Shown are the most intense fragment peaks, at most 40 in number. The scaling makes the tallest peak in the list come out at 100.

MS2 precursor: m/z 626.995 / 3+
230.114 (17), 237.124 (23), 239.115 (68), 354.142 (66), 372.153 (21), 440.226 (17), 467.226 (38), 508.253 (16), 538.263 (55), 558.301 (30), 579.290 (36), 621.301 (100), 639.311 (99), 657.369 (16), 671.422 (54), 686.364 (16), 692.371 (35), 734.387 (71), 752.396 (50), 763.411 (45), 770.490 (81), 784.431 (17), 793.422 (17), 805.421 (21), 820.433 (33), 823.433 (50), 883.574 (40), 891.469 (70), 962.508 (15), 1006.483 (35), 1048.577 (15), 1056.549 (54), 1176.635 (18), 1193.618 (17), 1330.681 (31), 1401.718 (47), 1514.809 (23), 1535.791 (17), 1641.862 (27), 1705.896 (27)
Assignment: THDLATIAPTTAHALAGAF (0.99)
Modifications: none | Elemental formula: C84H131N23O26 | Theoretical neutral mass: 1877.9636 Da | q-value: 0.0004 | Species: Saccharomyces cerevisiae | Residues whose order the peaks leave open: T1-H2, P9-A12, A18-F19
Labelled peaks: 237.124 -> y2; 239.115 -> b2; 354.142 -> b3; 467.226 -> b4; 508.253 -> int. PTTAH; 538.263 -> b5; 579.290 -> int. PTTAHA; 621.301 -> b6-H2O; 639.311 -> b6; 686.364 -> y7; 734.387 -> b7-H2O; 752.396 -> b7; 793.422 -> b16^2; 805.421 -> b8-H2O; 823.433 -> b8; 1056.549 -> y11; 1193.618 -> b12; 1330.681 -> b13; 1401.718 -> b14; 1514.809 -> b15

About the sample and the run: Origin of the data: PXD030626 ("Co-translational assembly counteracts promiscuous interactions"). The sample was taken from Saccharomyces cerevisiae. Conditions of this sample: material: affinity pull-down eluate. Peptides were generated by digestion with trypsin. Instrument | Orbitrap Fusion Lumos. Peaks come from MaxQuant's processed lists, in which most multiply charged fragments are given as 1+.